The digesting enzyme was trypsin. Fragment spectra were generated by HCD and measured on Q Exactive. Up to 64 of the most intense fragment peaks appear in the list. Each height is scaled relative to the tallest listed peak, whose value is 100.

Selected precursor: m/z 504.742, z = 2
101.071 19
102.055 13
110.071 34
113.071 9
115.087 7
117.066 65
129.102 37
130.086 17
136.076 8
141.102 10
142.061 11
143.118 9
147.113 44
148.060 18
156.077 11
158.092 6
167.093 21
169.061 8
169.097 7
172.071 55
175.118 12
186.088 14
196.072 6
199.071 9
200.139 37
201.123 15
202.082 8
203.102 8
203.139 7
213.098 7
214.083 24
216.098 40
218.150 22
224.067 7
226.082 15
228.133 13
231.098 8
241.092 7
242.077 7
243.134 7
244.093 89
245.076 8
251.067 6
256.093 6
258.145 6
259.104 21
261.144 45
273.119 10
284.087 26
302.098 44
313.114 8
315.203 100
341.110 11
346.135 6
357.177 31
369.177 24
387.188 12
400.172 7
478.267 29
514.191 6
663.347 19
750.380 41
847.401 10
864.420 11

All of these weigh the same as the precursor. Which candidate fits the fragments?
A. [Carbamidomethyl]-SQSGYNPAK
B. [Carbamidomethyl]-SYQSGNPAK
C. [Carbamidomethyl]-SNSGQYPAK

[Carbamidomethyl]-SNSGQYPAK, labeled C. Totals of matched b and y ions: 5 for A, 4 for B and 9 for C.

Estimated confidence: 85%
Assigned peaks: 315.203 (y3+), 117.066 (a1+), 147.113 (y1+), 750.380 (y7+), 129.102 (y1-H2O+), 200.139 (y2-H2O+), 478.267 (y4+), 218.150 (y2+), 259.104 (b2+), 101.071 (Q immonium), 663.347 (y6+), 130.086 (y1-NH3+), 201.123 (y2-NH3+), 864.420 (y8+), 273.119 (int SGQ), 847.401 (y8-NH3+), 136.076 (Y immonium), 242.077 (b2-NH3+), 241.092 (b2-H2O+), 514.191 (b5-NH3+), 346.135 (b3+)